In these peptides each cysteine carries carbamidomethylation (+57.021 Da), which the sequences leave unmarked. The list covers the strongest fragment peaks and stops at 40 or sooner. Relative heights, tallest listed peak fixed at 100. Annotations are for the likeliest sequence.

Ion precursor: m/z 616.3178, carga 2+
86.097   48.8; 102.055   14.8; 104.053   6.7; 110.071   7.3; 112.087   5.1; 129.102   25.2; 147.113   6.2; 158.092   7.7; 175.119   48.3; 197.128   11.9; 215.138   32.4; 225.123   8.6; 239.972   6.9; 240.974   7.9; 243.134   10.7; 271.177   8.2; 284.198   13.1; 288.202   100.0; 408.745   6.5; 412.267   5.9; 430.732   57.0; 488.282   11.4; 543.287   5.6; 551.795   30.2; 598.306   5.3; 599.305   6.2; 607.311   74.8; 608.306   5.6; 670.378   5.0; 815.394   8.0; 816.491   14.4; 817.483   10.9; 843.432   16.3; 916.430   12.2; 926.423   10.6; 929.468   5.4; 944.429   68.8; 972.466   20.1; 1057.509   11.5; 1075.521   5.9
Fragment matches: 175.119 is y1 +R, 288.202 is y2 +L, 488.282 is y4 +AE, 430.732 is y7²⁺ +SRE, 551.795 is y9²⁺ +LE, 243.134 is b2 +EL, 815.394 is b7, 944.429 is b8 +E, 1057.509 is b9 +L, 158.092 is y1-NH3, 271.177 is y2-NH3, 843.432 is y7-NH3, 972.466 is y8-NH3, 543.287 is y9-NH3²⁺, 225.123 is b2-H2O, 926.423 is b8-H2O, 102.055 is a1, 215.138 is a2, 916.430 is a8, 607.311 is precursor-H2O²⁺, 86.097 is L/I immonium, 112.087 is R-NH3 immonium
Interpretation: ELESREAELR (secure, 99%)
Modifications: none | Formula: C50H86N16O20 | Theoretical neutral mass: 1230.6204 Da | Precursor mass error: +0.5 ppm | Order not shown by the fragments: S4-E6

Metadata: Species in the dataset: Homo sapiens and Mus musculus. Proteins were cut into peptides with trypsin. Data acquired on Q Exactive.